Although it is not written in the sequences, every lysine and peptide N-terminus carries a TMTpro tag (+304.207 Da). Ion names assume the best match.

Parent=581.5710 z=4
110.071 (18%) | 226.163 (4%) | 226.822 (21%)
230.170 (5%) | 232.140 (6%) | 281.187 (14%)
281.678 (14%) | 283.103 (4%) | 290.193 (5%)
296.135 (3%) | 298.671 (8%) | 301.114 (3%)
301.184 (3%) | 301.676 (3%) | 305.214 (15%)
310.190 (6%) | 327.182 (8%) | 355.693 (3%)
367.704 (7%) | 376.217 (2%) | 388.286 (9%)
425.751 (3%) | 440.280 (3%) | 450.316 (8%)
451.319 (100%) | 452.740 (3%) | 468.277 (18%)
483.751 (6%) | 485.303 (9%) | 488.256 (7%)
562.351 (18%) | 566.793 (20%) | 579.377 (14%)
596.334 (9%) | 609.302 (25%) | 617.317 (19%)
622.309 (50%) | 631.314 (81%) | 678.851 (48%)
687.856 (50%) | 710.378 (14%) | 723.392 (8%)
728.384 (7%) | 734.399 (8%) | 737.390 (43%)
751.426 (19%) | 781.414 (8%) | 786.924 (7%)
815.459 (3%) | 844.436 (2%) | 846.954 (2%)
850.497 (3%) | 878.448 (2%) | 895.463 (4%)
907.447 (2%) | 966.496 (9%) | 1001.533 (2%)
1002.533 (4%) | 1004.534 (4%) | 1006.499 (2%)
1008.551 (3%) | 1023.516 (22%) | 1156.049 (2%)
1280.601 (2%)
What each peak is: y1 = 451.32; y1(2+) = 226.16; y2 = 579.38; y2(2+) = 290.19; y4 = 751.43; y4(2+) = 376.22; y5 = 850.50; y5(2+) = 425.75; b1 = 468.28; b2 = 596.33; b4 = 710.38; b5 = 781.41; b6 = 895.46; b7 = 966.50; b8 = 1023.52; b10(2+) = 631.31; b11(2+) = 687.86; b12(2+) = 737.39; b13(2+) = 786.92; b14(2+) = 844.44; y2-NH3 = 562.35; y2-NH3(2+) = 281.68; y3-NH3(2+) = 310.19; y4-NH3 = 734.40; y4-NH3(2+) = 367.70; b10-H2O(2+) = 622.31; b11-H2O(2+) = 678.85; b12-H2O(2+) = 728.38; a1 = 440.28; internal GHT = 296.14; internal N(+0.98)GQ = 301.11; imm(H) = 110.07; tag ion = 305.21
Peptide call: YQGGANAGHTLVVN(+0.98)GQK - 95%
Mods: deamidation on N14; Chemical formula: C89[13C]14H165N25[15N]4O31; Monoisotopic mass: 2322.2577 Da; Matched intensity: 74%; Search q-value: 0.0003

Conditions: Protein cleavage by trypsin. Instrument of acquisition: Orbitrap Fusion Lumos.